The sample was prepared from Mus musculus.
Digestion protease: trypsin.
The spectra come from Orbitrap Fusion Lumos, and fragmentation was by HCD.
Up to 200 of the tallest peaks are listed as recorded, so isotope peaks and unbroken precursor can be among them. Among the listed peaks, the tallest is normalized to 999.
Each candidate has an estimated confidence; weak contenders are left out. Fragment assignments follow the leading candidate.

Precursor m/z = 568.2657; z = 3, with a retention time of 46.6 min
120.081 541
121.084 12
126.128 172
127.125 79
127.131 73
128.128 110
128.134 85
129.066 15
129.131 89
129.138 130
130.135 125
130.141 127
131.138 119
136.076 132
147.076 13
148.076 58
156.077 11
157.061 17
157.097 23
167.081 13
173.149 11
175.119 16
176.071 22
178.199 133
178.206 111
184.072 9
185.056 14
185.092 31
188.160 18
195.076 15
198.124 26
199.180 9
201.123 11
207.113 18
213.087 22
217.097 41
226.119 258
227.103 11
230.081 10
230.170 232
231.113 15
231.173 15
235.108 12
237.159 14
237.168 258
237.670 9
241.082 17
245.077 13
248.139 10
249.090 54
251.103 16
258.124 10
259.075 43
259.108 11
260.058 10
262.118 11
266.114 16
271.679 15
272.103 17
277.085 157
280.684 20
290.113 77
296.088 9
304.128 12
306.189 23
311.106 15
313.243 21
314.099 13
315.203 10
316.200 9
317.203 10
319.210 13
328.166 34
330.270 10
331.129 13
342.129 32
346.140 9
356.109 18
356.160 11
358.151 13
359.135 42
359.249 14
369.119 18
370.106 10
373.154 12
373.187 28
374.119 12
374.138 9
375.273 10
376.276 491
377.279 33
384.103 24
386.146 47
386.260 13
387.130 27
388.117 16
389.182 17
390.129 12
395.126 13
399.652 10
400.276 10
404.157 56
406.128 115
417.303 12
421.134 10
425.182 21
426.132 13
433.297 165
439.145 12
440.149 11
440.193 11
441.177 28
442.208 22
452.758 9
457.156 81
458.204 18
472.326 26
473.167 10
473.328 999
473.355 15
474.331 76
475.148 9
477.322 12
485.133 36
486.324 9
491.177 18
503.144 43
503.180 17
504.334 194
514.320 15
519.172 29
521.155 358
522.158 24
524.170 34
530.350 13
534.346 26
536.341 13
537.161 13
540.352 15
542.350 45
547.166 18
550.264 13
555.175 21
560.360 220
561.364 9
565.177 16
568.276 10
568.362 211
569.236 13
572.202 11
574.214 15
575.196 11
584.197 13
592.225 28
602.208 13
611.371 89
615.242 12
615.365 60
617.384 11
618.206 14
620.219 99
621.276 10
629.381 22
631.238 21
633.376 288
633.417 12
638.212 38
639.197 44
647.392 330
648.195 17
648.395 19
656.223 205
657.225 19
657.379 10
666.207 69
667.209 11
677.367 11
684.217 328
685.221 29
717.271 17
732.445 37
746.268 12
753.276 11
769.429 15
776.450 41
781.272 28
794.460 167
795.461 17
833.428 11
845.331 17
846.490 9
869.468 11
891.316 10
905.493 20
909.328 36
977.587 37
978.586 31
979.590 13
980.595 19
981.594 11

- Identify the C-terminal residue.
  Lysine, symbol K.

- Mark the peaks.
  m/z 376.28: y1+ +K(tmt)
m/z 473.33: y2+ +P
m/z 237.17: y2++
m/z 560.36: y3+ +S
m/z 280.68: y3++
m/z 647.39: y4+ +S
m/z 794.46: y5+ +F
m/z 277.09: b2+ +M(ox)E
m/z 406.13: b3+ +E
m/z 521.16: b4+ +D
m/z 684.22: b5+ +Y
m/z 781.27: b6+ +P
m/z 909.33: b7+ +Q
m/z 359.25: y1-NH3+
m/z 542.35: y3-H2O+
m/z 271.68: y3-H2O++
m/z 629.38: y4-H2O+
m/z 776.45: y5-H2O+
m/z 905.49: y6-NH3+
m/z 452.76: y6-H2O++
m/z 213.09: b2-CH4SO+
m/z 259.08: b2-H2O+
m/z 342.13: b3-CH4SO+
m/z 388.12: b3-H2O+
m/z 457.16: b4-CH4SO+
m/z 503.14: b4-H2O+
m/z 620.22: b5-CH4SO+
m/z 666.21: b5-H2O+
m/z 717.27: b6-CH4SO+
m/z 845.33: b7-CH4SO+
m/z 891.32: b7-H2O+
m/z 249.09: a2+
m/z 656.22: a5+
m/z 753.28: a6+
m/z 157.10: internal SP-CO
m/z 167.08: internal SP-H2O
m/z 185.09: internal SP
m/z 198.12: internal PQ-CO
m/z 207.11: internal FS-CO
m/z 217.10: internal FS-H2O
m/z 226.12: internal PQ
m/z 235.11: internal FS
m/z 245.08: internal ED
m/z 356.11: internal EED-H2O
m/z 373.19: internal PQF
m/z 374.12: internal EED
m/z 389.18: internal YPQ
m/z 120.08: F immonium
m/z 136.08: Y immonium
m/z 230.17: cleaved tag
m/z 126.13: reporter ion
m/z 127.13: reporter ion
m/z 127.13: reporter ion
m/z 128.13: reporter ion
m/z 128.13: reporter ion
m/z 129.13: reporter ion
m/z 129.14: reporter ion
m/z 130.14: reporter ion
m/z 130.14: reporter ion
m/z 131.14: reporter ion
m/z 121.08: F immonium iso1
m/z 231.17: cleaved tag iso1
m/z 237.67: y2++ iso1
m/z 377.28: y1+ iso1
m/z 474.33: y2+ iso1
m/z 522.16: b4+ iso1
m/z 561.36: y3+ iso1
m/z 648.40: y4+ iso1
m/z 657.23: a5+ iso1
m/z 667.21: b5-H2O+ iso1
m/z 685.22: b5+ iso1
m/z 795.46: y5+ iso1

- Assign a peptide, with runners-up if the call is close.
  M(ox)EEDYPQFSSPK(tmt)
Assignment confidence: almost certain

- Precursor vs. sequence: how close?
  Using the theoretical m/z of 568.2659, one obtains an error of -0.4 ppm.